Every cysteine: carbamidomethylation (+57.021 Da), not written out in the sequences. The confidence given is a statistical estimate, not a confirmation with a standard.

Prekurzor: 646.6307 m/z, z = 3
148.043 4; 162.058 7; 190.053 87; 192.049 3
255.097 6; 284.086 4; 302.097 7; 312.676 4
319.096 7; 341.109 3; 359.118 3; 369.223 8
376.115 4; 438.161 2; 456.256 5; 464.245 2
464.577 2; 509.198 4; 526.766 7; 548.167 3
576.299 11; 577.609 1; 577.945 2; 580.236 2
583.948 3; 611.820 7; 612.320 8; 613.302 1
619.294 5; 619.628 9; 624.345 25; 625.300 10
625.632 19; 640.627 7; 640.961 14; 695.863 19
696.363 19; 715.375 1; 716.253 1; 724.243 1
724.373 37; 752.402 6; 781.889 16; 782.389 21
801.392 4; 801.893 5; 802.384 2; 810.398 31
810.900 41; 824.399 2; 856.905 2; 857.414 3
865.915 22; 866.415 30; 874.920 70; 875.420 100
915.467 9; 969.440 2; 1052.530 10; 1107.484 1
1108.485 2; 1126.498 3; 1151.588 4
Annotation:
369.22 → y3
456.26 → y4
624.35 → y6
312.68 → y6++
752.40 → y7
915.47 → y8
1052.53 → y9
526.77 → y9++
1151.59 → y10
576.30 → y10++
611.82 → y11++
695.86 → y13++
724.37 → y14++
715.38 → y14-H2O++
801.39 → y16-NH3++
865.92 → y17-NH3++
625.30 → precursor-CH4SO+++
640.63 → precursor-H2O+++
640.96 → precursor-NH3+++
612.32 → y11++ isotope
625.63 → precursor-CH4SO+++ isotope
696.36 → y13++ isotope
801.89 → y16-NH3++ isotope
866.42 → y17-NH3++ isotope
Possible peptides:
  [Carbamyl]-M[Oxidation]EGNGPAAVHYQPASPPR (strong, 90%)
Modifications: carbamylation on the N-terminus and oxidation on M1; Molecular formula: C82H124N26O27S; Calculated mass: 1936.8850 Da; Error: -7.6 ppm; Matched intensity: 38%; Bond coverage: 10 of 17; Source protein: Protein N-terminal glutamine amidohydrolase (NTAQ1, Q96HA8); Species: Homo sapiens; Order taken from the database: M1-N4, P6-A7, P13-A14, P16-R18

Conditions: The material is from Homo sapiens. The proteins underwent trypsin digestion. Method used for fragmentation: HCD.